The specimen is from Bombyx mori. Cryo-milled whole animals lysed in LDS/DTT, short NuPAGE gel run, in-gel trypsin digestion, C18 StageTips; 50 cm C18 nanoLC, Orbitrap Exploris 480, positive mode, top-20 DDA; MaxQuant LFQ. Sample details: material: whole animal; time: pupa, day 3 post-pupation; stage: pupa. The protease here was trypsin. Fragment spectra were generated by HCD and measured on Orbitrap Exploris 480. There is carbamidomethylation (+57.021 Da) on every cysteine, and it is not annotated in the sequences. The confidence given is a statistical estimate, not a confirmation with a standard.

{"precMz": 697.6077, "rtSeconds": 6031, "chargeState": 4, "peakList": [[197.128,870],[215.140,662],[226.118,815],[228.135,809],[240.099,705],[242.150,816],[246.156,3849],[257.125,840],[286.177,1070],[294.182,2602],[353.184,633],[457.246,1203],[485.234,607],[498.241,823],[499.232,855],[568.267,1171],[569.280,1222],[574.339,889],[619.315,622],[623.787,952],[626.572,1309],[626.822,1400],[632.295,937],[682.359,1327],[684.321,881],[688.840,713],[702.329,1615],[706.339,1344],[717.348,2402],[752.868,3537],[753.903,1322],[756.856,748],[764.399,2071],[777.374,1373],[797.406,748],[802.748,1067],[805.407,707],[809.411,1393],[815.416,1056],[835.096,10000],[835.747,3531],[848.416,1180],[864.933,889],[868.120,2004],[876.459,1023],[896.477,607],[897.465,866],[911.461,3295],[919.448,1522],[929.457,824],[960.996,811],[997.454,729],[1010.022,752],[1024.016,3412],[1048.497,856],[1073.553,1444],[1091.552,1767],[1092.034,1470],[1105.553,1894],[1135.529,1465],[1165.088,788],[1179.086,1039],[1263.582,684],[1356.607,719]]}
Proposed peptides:
1. LTESEAALVQQLAGLQSEAAAHAHDAR (0.99)
Modifications: none
Chemical formula: C117H191N37O42
Precursor mass error: +2.5 ppm
Backbone bonds with an ion: 18 of 26
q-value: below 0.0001
Explained peaks: 197.128 is b2-18, 215.140 is b2, 242.150 is int. LAG, 246.156 is y2, 498.241 is y4, 568.267 is y11^2, 569.280 is y5, 623.787 is y12-17^2, 632.295 is y12^2, 684.321 is b7-18, 688.840 is y13^2, 702.329 is b7, 706.339 is y6, 717.348 is y14^2, 752.868 is y15^2, 777.374 is y7, 797.406 is b8-18, 809.411 is y16^2, 815.416 is b8, 848.416 is y8, 864.933 is y17-17^2, 896.477 is b9-18, 919.448 is y9, 1048.497 is y10, 1135.529 is y11, 1179.086 is y23^2, 1263.582 is y12